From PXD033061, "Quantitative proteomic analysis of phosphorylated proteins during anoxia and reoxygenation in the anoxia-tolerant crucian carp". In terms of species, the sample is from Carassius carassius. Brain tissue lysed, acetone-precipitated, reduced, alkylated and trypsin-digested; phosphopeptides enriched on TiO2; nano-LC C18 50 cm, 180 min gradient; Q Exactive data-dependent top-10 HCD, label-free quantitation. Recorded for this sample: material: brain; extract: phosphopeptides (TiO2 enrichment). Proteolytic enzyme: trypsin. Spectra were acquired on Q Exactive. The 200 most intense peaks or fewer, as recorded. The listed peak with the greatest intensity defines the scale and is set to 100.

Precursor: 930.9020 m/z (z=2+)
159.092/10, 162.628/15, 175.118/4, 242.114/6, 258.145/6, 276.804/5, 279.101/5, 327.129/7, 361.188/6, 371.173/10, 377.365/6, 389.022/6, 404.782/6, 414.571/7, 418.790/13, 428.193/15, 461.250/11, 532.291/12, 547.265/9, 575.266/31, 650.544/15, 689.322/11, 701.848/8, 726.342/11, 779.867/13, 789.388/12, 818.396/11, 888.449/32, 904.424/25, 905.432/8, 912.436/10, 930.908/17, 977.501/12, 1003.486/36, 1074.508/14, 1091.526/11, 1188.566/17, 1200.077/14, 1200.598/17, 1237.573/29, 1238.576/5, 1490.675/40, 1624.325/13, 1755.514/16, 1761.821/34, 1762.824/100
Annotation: imm. W at 159.092; y2-NH3 at 258.145; b4-H3PO4 at 371.173; b5-H3PO4 at 428.193; y3 at 461.250; y4 at 532.291; b6-H3PO4 at 575.266; y14-H3PO4++ at 779.867; y6 at 789.388; y7 at 888.449; y8 at 1003.486; y9 at 1074.508; y10 at 1188.566
Shortlist: {"FGPS(+79.97)GFNADVQEAWQK": "99%"}
Modifications: phosphorylation on S4
Formula: C81H114N21O28P
Calculated mass: 1859.7880 Da
Precursor error: +0.8 ppm
Matched intensity: 30%
Cleavages seen: 7 of 15
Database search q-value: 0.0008
Precursor neutral mass: 1859.789 Da
Stretches of unproven order: F1-F6, Q11-E12, W14-K16